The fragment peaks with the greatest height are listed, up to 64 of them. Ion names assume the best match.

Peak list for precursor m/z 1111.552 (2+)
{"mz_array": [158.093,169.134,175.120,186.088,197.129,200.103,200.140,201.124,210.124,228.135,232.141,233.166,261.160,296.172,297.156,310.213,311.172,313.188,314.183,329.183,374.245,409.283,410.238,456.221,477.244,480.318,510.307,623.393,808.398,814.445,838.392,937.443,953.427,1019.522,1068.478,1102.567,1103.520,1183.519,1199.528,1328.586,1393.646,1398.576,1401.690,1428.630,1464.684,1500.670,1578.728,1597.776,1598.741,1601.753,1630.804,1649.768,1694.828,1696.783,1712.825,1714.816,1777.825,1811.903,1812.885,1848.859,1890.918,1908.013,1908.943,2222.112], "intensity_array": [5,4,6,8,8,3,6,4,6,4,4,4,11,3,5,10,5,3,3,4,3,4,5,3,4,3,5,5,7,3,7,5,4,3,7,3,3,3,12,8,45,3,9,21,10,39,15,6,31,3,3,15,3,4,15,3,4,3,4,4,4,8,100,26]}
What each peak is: y1 +R = 175.12, y2 +G = 232.14, y7 = 838.39, y8 +D = 953.43, y10 +TE = 1183.52, y12 +PL = 1393.65, y13 +A = 1464.68, y14 +N = 1578.73, y15 +A = 1649.77, y16 +Q = 1777.83, y17 +A = 1848.86, b2 +FL = 261.16, b3 +I = 374.25, y1-NH3 = 158.09, a2 = 233.17, parent = 2222.11, int(IAQ) = 313.19
Call: FLIAQANAPLTEDMQFAEGR
Estimated confidence: very strong
Modifications: none
Matched intensity: 29%
Cleavages seen: 12 of 19
Stretches of unproven order: F1-L2, P9-L10, T11-E12, M14-E18

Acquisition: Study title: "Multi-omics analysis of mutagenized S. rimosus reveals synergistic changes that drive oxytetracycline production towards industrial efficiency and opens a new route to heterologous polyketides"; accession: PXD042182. The sample is from Streptomyces rimosus subsp. rimosus. Glass-bead lysis in ammonium bicarbonate, trifluoroethanol, DTT/iodoacetamide, trypsin digestion, SepPak cleanup; nanoLC C18 67 min gradient on Q Exactive Plus, data-dependent top 10 HCD; MaxQuant label-free quantification. The sample: material: cells. Protease used: trypsin. Peaks come from MaxQuant's processed lists, in which most multiply charged fragments are given as 1+.